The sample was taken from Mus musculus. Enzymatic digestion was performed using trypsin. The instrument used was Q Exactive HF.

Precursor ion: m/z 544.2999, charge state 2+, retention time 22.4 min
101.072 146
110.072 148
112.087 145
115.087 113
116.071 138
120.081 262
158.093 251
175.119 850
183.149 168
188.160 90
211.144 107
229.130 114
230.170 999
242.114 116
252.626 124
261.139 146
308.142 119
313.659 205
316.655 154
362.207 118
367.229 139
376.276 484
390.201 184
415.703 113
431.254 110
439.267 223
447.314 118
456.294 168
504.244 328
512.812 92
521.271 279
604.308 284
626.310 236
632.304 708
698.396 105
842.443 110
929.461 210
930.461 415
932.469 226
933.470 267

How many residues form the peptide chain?
The peptide is 7 residues long.

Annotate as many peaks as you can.
  101.072 Q immonium
  112.087 R-NH3 immonium
  158.093 y_1-NH3
  175.119 y_1
  229.130 y_2-NH3
  230.170 whole tag
  362.207 a_1
  390.201 b_1
  439.267 y_4-NH3
  456.294 y_4
  504.244 b_2
  604.308 a_3
  632.304 b_3
  698.396 y_6
  842.443 b_5

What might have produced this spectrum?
{"(tmt)-C(cam)NQPLAR": "99%"}

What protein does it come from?
Zyxin (Zyx, Q62523), residues 379 to 385.

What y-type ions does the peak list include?
y1, y4 and y6.